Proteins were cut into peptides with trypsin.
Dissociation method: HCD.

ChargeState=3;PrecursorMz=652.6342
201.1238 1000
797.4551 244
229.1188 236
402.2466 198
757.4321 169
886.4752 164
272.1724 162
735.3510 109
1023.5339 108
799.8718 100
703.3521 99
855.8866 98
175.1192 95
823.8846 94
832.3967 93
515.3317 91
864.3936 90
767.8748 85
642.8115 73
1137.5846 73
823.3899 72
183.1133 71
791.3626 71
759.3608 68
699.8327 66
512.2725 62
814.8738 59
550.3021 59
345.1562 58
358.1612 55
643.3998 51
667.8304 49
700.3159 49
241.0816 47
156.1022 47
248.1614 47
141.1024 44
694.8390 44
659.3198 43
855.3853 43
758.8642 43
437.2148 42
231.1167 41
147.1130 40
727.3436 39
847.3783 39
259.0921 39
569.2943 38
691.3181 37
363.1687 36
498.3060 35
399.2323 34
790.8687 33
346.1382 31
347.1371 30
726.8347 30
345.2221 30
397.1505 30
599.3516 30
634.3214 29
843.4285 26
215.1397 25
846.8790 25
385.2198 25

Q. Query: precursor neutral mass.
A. M = (m/z − 1.00728) × 3 = 1954.881 Da.

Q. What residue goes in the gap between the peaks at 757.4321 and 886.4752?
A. The two peaks differ by 129.0431; this matches glutamate (E), residue mass 129.0426.

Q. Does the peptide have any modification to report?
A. Yes; oxidation on M7.

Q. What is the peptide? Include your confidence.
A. {"DLEEANM(+15.99)NHENQLGGLR": "99%"}

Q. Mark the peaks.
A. y1 +R (175.1192), y3 +GL (345.2221), y4 +G (402.2466), y5 +L (515.3317), y7 +NQ (757.4321), y8 +E (886.4752), y9 +H (1023.5339), y9^2+ (512.2725), y10 +N (1137.5846), y10^2+ (569.2943), y11^2+ +M(+15.99) (642.8115), y12^2+ +N (699.8327), y13^2+ +A (735.3510), y14^2+ +E (799.8718), y15^2+ +E (864.3936), b2 +DL (229.1188), b3 +E (358.1612), y4-NH3 (385.2198), y5-NH3 (498.3060), y12-CH4SO^2+ (667.8304), y12-NH3^2+ (691.3181), y13-CH4SO^2+ (703.3521), y13-NH3^2+ (726.8347), y14-CH4SO^2+ (767.8748), y14-H2O^2+ (790.8687), y14-NH3^2+ (791.3626), y15-CH4SO^2+ (832.3967), y15-H2O^2+ (855.3853), y15-NH3^2+ (855.8866), a2 (201.1238), internal EE-H2O (241.0816), internal EE (259.0921)